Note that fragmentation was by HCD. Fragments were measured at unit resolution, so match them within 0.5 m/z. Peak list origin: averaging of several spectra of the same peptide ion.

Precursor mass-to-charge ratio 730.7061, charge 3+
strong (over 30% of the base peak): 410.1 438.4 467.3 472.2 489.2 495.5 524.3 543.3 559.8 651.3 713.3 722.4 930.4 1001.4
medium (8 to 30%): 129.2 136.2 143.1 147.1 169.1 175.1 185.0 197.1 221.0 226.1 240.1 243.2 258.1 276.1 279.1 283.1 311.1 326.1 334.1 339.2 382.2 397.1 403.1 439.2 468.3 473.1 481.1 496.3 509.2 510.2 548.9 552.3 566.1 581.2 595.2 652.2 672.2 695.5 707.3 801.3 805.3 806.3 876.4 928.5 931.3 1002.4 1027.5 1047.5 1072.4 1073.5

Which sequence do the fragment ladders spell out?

A neutral mass of 2189.096 Da follows from the precursor at m/z 730.7061 with charge 3+.

From a start of water plus a proton (19.018), the y ions read from the C-terminal end:
y1 147.1: +128.1 = K/Q
y2 276.1: +129.0 = E
y4 472.2: +196.1 = a gap that may be P + V (this step gives no order)
y5 543.3: +71.1 = A
y6 672.2: +128.9 = E
y7 801.3: +129.1 = E
y8 930.4: +129.1 = E
y9 1001.4: +71.0 = A
y10 1072.4: +71.0 = A
What is left from the last y ion to MH+: 1117.7 = a gap, not read here

b series, reading in from the N-terminus, initial value a proton (1.007):
b2 169.1: +168.1 = a gap that may be A + P (this step gives no order)
b3 240.1: +71.0 = A
b4 311.1: +71.0 = A
b5 410.1: +99.0 = V
b6 509.2: +99.1 = V
b8 651.3: +142.1 = tentatively A + A
b10 805.3: +154.0 = a gap that may be G + P (this step gives no order)
b11 876.4: +71.1 = A
b(n) 1047.5: +171.1 = a gap that may be G + N (this step gives no order)

Given the precursor mass, the b ion at 1047.5 and the y ion at 1072.4 break bonds that are 71.2 apart: A

Result: <168.1>AAVV<142.1><154.0>A<171.1>AAAEEEA<196.1>E(K/Q), incomplete where a mass is shown.

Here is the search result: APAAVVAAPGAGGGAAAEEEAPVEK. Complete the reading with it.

- AP: calculated 168.090, observed 168.1
- AA: calculated 142.074, observed 142.1
- PG: calculated 154.074, observed 154.0
- GGG: calculated 171.064, observed 171.1
- PV: calculated 196.121, observed 196.1
Its calculated mass is 2189.096 Da, and the precursor gives 2189.096.

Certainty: 98%
Fragment assignments: 147.1 (y1), 276.1 (y2), 472.2 (y4), 543.3 (y5), 672.2 (y6), 801.3 (y7), 930.4 (y8), 1001.4 (y9), 1072.4 (y10), 169.1 (b2), 240.1 (b3), 311.1 (b4), 410.1 (b5), 509.2 (b6), 651.3 (b8), 805.3 (b10), 876.4 (b11), 467.3 (b12^2), 495.5 (b13^2), 1047.5 (b14), 524.3 (b14^2), 559.8 (b15^2), 595.2 (b16^2), 695.5 (b18^2), 258.1 (y2-H2O), 382.2 (a5), 552.3 (a7), 473.1 (y4+i), 652.2 (b8+i), 931.3 (y8+i), 1002.4 (y9+i), 1073.5 (y10+i)